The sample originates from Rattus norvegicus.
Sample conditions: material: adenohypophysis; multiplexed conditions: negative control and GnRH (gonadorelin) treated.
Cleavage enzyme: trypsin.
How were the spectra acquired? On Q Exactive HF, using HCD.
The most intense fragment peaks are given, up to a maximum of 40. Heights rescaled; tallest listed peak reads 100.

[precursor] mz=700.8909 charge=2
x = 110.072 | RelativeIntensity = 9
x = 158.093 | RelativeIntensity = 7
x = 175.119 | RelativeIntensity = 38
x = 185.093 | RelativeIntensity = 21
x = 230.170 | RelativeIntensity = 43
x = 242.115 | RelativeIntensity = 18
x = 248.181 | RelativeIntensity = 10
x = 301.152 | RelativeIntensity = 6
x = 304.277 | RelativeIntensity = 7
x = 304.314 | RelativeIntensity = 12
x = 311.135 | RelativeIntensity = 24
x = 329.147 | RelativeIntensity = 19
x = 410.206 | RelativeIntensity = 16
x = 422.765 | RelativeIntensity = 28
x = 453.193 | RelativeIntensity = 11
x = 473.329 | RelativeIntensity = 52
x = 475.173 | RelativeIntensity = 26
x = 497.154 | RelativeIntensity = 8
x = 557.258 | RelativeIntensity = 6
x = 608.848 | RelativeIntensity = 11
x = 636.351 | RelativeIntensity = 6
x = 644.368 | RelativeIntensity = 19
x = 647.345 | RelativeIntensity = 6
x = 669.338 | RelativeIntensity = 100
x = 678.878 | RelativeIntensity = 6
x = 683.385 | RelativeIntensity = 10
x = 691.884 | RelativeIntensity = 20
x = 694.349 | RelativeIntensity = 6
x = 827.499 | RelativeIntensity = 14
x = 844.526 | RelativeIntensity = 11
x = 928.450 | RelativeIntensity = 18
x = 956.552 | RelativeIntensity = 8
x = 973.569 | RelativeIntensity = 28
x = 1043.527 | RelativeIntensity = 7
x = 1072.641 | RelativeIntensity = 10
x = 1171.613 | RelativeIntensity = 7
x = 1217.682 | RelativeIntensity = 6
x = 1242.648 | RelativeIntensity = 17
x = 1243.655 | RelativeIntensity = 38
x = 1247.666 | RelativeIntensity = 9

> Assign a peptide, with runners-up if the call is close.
{"(ac)-AAGSVESQRPK(tmt)": "99%"}

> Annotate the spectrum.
{"y2": 473.329, "y5": 844.526, "y5^2+": 422.765, "y6": 973.569, "y7": 1072.641, "y9^2+": 608.848, "y10^2+": 644.368, "b2": 185.093, "b3": 242.115, "b4": 329.147, "b6": 557.258, "b9": 928.450, "y5-NH3": 827.499, "b4-H2O": 311.135, "b5-H2O": 410.206, "a4": 301.152, "prec-H2O^2+": 691.884, "whole tag": 230.170}

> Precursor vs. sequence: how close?
The m/z should be 700.8884 in theory, so the error is +3.6 ppm.

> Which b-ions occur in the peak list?
b2, b3, b4, b6 and b9.